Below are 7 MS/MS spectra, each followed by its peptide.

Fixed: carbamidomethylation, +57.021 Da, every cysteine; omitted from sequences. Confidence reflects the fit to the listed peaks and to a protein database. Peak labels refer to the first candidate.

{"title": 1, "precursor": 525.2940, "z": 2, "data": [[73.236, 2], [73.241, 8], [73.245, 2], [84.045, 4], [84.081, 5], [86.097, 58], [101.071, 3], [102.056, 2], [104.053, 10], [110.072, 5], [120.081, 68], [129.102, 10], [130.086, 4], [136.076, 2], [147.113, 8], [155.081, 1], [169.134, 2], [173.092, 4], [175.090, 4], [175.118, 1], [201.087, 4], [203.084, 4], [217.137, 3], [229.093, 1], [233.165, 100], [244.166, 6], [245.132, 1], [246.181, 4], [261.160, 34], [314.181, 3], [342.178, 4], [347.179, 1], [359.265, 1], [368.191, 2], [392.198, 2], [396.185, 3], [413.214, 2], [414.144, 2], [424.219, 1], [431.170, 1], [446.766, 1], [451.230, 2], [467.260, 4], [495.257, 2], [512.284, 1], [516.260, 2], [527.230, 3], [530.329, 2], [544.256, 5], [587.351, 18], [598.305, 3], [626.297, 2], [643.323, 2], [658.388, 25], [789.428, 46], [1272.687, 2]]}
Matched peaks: {"147.113": "y1", "246.181": "y2", "359.265": "y3", "530.329": "y5", "587.351": "y6", "658.388": "y7", "789.428": "y8", "261.160": "b2", "392.198": "b3", "129.102": "y1-H2O", "130.086": "y1-NH3", "233.165": "a2", "175.090": "int(MA-CO)", "203.084": "int(MA)", "217.137": "int(IM-CO)", "229.093": "int(GGN)", "245.132": "int(IM)", "342.178": "int(GGNL)", "84.081": "immonium K-NH3", "86.097": "immonium L/I", "104.053": "immonium M", "120.081": "immonium F"}
Candidate: FIMAGGNLVK (firm)

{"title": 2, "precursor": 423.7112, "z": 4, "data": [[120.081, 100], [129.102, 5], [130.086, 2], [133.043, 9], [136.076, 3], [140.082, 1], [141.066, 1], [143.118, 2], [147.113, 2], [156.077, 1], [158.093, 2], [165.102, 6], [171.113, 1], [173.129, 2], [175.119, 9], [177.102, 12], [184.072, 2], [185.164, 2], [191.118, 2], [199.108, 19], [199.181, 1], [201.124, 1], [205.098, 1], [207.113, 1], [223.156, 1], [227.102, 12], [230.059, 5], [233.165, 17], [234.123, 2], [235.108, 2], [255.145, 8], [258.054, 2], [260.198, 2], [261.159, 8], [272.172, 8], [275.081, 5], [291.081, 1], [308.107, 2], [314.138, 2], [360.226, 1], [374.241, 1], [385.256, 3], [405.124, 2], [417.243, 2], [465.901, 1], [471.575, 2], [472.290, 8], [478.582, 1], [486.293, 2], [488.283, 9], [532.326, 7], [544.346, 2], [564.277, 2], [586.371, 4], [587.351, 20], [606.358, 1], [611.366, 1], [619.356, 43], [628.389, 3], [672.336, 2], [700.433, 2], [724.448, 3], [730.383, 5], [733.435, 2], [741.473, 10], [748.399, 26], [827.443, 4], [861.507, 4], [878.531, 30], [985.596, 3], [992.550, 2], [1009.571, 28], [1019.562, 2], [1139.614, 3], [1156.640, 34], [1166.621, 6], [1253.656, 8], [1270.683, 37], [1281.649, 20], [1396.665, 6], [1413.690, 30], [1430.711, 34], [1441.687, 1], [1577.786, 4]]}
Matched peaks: {"175.119": "y1", "472.290": "y4", "628.389": "y5", "741.473": "y6", "878.531": "y7", "1009.571": "y8", "1156.640": "y9", "1270.683": "y10", "1430.711": "y11", "1577.786": "y12", "158.093": "y1-NH3", "611.366": "y5-NH3", "724.448": "y6-NH3", "861.507": "y7-NH3", "992.550": "y8-NH3", "1139.614": "y9-NH3", "1253.656": "y10-NH3", "1413.690": "y11-NH3", "234.123": "a3", "173.129": "int(IS-CO)", "177.102": "int(GF-CO)", "201.124": "int(IS)", "205.098": "int(GF)", "275.081": "int(CN)", "308.107": "int(FC)", "120.081": "immonium F", "133.043": "immonium C(cam)"}
Candidate: GGFCNFMHLRPISR (firm)

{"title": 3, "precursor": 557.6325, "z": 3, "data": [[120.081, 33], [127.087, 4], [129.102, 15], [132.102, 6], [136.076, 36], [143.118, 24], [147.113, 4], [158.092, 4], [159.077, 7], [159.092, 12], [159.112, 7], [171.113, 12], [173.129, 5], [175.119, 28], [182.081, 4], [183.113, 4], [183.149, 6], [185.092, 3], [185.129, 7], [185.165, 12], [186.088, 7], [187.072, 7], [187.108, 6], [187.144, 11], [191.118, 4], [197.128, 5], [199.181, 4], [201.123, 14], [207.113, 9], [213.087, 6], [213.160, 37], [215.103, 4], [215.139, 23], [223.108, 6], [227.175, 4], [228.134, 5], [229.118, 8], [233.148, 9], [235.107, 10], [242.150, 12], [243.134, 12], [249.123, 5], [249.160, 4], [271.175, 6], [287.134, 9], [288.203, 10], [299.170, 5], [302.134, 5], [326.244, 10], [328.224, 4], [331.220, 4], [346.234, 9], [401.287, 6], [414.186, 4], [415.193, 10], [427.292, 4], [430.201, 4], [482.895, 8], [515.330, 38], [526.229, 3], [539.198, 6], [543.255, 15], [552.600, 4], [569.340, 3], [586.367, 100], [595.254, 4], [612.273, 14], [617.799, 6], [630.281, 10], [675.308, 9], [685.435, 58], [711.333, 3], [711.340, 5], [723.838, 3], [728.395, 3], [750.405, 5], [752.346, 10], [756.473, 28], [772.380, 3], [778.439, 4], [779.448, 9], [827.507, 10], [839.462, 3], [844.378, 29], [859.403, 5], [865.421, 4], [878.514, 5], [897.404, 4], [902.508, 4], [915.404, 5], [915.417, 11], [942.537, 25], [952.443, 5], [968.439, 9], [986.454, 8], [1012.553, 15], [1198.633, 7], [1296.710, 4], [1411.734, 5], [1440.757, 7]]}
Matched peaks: {"175.119": "y1", "288.203": "y2", "401.287": "y3", "515.330": "y4", "586.367": "y5", "685.435": "y6", "756.473": "y7", "827.507": "y8", "942.537": "y9", "159.077": "b2", "287.134": "b3", "415.193": "b4", "543.255": "b5", "630.281": "b6", "844.378": "b8", "915.417": "b9", "986.454": "b10", "158.092": "y1-NH3", "271.175": "y2-NH3", "569.340": "y5-NH3", "526.229": "b5-NH3", "612.273": "b6-H2O", "711.340": "b7-H2O", "897.404": "b9-H2O", "968.439": "b10-H2O", "143.118": "int(AV-CO)", "159.112": "int(SV-CO)", "171.113": "int(AV)", "186.088": "int(GQ)", "187.072": "int(DA)", "187.108": "int(SV)", "199.181": "int(IL-CO)", "215.103": "int(VD)", "227.175": "int(IL)", "228.134": "int(NI)", "242.150": "int(AAV)", "299.170": "int(ANI)", "302.134": "int(SVD)"}
Candidate: TGQQQSVDAAVANILR (firm)

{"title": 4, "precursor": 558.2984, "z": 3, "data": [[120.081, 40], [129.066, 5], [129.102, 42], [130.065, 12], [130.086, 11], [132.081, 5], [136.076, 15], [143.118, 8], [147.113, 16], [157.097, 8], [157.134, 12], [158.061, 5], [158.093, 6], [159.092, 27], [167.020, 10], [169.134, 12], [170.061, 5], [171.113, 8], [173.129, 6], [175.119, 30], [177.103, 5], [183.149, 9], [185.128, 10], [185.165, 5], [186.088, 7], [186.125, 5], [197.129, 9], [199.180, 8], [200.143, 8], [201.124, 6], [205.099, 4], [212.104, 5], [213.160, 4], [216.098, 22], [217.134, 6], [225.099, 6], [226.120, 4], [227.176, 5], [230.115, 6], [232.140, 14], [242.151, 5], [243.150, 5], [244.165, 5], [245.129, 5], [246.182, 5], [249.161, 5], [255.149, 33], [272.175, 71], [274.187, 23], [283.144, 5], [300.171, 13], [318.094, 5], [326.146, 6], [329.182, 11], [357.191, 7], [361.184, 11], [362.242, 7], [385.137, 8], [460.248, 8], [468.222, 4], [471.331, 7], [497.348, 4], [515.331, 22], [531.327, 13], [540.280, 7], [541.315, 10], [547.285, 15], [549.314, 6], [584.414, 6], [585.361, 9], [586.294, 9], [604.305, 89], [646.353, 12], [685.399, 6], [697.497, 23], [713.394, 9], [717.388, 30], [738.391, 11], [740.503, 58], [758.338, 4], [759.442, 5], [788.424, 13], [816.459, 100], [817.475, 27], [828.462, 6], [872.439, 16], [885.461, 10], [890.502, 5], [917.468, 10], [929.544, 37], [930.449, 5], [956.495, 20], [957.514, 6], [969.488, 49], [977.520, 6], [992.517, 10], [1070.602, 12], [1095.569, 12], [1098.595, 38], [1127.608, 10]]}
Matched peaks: {"175.119": "y1", "232.140": "y2", "361.184": "y3", "460.248": "y4", "547.285": "y5", "604.305": "y6", "717.388": "y7", "788.424": "y8", "992.517": "y10", "243.150": "b2", "357.191": "b3", "738.391": "b7", "885.461": "b8", "956.495": "b9", "158.093": "y1-NH3", "586.294": "y6-H2O", "226.120": "b2-NH3", "468.222": "b4-NH3", "283.144": "b5-NH3²⁺", "242.151": "int(ALG)", "329.182": "int(ALGS)", "120.081": "immonium F"}
Candidate: KNNQPVGFALGSVEGR (firm)

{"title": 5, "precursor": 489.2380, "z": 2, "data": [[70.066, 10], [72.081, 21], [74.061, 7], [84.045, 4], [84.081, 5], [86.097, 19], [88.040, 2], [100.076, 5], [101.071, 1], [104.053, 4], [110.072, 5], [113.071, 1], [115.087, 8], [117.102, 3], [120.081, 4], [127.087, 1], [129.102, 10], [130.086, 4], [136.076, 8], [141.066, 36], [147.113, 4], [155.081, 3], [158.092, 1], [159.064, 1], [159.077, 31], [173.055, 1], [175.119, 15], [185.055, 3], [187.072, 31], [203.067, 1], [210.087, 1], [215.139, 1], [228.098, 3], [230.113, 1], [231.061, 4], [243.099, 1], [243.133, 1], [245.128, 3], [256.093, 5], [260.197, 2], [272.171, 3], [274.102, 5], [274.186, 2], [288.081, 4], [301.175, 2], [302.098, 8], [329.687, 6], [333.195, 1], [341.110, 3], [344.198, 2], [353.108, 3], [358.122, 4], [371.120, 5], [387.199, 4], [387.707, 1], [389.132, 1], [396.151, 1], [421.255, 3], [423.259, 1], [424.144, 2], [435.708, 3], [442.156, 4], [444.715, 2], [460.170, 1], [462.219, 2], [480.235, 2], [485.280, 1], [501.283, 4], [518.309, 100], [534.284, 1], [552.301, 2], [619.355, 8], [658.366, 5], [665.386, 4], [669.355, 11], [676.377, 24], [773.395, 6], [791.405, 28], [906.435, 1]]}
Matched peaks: {"175.119": "y1", "274.186": "y2", "421.255": "y3", "518.309": "y4", "619.355": "y5", "676.377": "y6", "791.405": "y7", "906.435": "y8", "187.072": "b2", "302.098": "b3", "460.170": "b5", "158.092": "y1-NH3", "501.283": "y4-NH3", "301.175": "y5-H2O²⁺", "658.366": "y6-H2O", "329.687": "y6-H2O²⁺", "773.395": "y7-H2O", "387.199": "y7-H2O²⁺", "444.715": "y8-H2O²⁺", "341.110": "b4-H2O", "442.156": "b5-H2O", "159.077": "a2", "274.102": "a3", "480.235": "precursor-H2O²⁺", "173.055": "int(DG)", "203.067": "int(DD-CO)", "231.061": "int(DD)", "245.128": "int(PF)", "288.081": "int(DDG)", "344.198": "int(PFV)", "389.132": "int(DDGT)", "70.066": "immonium P", "72.081": "immonium V", "74.061": "immonium T", "88.040": "immonium D", "120.081": "immonium F"}
Candidate: ADDGTPFVR (firm)

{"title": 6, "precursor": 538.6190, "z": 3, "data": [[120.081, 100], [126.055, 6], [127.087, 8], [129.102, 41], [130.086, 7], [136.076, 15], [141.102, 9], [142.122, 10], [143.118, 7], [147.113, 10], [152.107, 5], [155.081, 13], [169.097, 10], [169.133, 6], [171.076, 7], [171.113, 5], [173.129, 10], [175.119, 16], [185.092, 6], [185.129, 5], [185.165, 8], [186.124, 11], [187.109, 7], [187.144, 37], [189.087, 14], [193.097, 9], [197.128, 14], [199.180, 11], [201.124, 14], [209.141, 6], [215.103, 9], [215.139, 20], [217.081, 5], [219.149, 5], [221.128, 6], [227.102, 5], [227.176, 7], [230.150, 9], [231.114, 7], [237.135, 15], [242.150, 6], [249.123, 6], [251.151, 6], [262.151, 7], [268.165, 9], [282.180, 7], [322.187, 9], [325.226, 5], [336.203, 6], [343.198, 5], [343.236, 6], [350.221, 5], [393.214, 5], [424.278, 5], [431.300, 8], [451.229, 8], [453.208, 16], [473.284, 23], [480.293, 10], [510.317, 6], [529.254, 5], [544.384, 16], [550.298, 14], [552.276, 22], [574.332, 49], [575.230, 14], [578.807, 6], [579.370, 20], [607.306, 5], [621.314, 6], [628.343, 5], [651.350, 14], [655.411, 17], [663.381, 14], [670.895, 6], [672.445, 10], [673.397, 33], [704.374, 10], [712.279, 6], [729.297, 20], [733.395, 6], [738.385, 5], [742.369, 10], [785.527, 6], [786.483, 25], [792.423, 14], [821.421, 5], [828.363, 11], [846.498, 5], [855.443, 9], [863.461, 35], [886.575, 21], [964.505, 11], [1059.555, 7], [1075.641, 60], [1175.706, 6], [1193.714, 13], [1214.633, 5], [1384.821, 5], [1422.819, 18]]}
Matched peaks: {"175.119": "y1", "473.284": "y4", "574.332": "y5", "673.397": "y6", "786.483": "y7", "575.230": "b5", "729.297": "b7", "828.363": "b8", "712.279": "b7-NH3"}
Candidate: CNSVNPGVIVTGLQR (firm)

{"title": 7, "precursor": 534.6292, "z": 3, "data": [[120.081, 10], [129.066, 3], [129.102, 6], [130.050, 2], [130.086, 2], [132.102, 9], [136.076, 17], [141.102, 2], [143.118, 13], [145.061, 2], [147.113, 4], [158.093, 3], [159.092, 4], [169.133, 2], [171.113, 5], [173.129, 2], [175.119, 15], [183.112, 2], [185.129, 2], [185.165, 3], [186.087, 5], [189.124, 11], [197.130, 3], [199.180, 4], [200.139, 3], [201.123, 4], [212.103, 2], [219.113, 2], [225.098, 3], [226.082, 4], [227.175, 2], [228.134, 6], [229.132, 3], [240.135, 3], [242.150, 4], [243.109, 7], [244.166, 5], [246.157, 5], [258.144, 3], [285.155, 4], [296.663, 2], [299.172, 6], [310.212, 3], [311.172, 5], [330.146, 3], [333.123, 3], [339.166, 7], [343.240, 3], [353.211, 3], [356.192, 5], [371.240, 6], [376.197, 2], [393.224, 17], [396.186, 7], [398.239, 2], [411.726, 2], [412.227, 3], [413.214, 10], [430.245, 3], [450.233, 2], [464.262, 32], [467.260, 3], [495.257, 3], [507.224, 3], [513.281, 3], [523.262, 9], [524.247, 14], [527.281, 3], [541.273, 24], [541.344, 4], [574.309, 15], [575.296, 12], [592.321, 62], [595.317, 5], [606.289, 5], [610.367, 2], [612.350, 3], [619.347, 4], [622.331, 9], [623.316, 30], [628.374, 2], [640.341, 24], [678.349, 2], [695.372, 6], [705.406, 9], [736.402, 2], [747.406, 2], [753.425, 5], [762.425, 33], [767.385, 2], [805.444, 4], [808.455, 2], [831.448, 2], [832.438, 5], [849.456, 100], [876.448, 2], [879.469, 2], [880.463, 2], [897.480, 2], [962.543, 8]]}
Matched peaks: {"175.119": "y1", "246.157": "y2", "393.224": "y3", "464.262": "y4", "592.321": "y5", "296.663": "y5²⁺", "705.406": "y6", "762.425": "y7", "849.456": "y8", "962.543": "y9", "243.109": "b2", "356.192": "b3", "413.214": "b4", "541.273": "b5", "640.341": "b6", "753.425": "b7", "897.480": "b9", "158.093": "y1-NH3", "229.132": "y2-NH3", "376.197": "y3-NH3", "575.296": "y5-NH3", "831.448": "y8-H2O", "832.438": "y8-NH3", "225.098": "b2-H2O", "226.082": "b2-NH3", "339.166": "b3-NH3", "396.186": "b4-NH3", "523.262": "b5-H2O", "524.247": "b5-NH3", "622.331": "b6-H2O", "623.316": "b6-NH3", "736.402": "b7-NH3", "879.469": "b9-H2O", "513.281": "a5", "612.350": "a6", "143.118": "int(LG-CO)", "145.061": "int(SG)", "171.113": "int(LG)", "173.129": "int(IS-CO)", "183.112": "int(IS-H2O)", "186.087": "int(GQ)", "200.139": "int(NL-CO)", "201.123": "int(IS)", "219.113": "int(AF)", "228.134": "int(NL)", "240.135": "int(ISG-H2O)", "242.150": "int(IQ)", "258.144": "int(ISG)", "285.155": "int(NLG)", "299.172": "int(LGQ)", "398.239": "int(LGQV)", "120.081": "immonium F"}
Candidate: QNLGQVISGIQAFAR (firm)

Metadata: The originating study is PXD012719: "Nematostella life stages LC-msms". Sampled organism(s): Nematostella vectensis. The proteins underwent trypsin digestion. The instrument used was Q Exactive. Note that fragments of known charge are reported as if singly charged.